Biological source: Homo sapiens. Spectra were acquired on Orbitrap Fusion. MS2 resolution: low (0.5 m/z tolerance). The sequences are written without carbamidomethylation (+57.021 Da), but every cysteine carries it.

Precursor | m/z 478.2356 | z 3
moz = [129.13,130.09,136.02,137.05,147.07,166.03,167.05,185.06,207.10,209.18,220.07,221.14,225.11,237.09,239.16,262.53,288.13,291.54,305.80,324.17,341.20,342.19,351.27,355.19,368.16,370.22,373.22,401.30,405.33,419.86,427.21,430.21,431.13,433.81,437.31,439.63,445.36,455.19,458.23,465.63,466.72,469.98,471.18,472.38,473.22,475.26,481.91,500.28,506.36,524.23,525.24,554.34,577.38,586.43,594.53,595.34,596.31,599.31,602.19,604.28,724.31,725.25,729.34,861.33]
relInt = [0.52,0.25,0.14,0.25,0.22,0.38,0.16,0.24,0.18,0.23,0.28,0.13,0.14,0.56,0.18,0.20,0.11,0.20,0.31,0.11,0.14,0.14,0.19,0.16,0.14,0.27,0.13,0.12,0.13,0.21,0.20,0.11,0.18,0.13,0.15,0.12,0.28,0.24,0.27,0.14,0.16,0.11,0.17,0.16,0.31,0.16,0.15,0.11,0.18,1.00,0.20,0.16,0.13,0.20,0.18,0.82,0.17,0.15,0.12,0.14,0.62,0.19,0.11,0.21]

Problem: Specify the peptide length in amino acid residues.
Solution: Peptide length = 12 residues.

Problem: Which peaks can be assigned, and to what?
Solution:
185.06 → y1+
427.21 → y3+
524.23 → y4+
595.34 → y5+
724.31 → y6+
861.33 → y7+
431.13 → y7++
481.91 → y8++
237.09 → b2+
324.17 → b3+
471.18 → b4+
355.19 → b6++
419.86 → b7++
455.19 → b8++
525.24 → y4+ 13C
596.31 → y5+ 13C
725.25 → y6+ 13C

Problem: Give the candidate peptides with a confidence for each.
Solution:
1. VHSFTHEAPNQR(+10) | 99%

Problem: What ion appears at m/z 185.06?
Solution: The annotation at m/z 185.06 is y1+, which stands for the last residue (R), charge 1+.